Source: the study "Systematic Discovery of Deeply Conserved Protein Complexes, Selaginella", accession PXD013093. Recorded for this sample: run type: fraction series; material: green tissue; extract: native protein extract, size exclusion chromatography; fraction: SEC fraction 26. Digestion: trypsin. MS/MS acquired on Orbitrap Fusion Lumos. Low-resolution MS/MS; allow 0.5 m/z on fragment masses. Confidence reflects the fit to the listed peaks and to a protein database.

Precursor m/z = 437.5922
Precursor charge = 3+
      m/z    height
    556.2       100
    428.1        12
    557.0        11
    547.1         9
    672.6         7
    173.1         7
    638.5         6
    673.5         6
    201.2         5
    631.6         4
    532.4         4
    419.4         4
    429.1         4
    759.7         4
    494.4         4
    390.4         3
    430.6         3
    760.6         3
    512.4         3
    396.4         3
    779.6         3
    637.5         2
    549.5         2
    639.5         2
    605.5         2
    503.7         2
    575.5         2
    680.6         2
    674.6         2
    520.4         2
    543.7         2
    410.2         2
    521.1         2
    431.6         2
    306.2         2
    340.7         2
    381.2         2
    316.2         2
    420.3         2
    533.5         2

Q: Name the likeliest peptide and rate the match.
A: SIAAHTVVLLMR 99%

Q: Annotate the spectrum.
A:
m/z 201.2: b2
m/z 390.4: b8^2
m/z 419.4: y3
m/z 420.3: y3+i
m/z 503.7: b10^2
m/z 532.4: y4
m/z 533.5: y4+i
m/z 547.1: y10-H2O^2
m/z 556.2: y10^2
m/z 631.6: y5
m/z 779.6: b8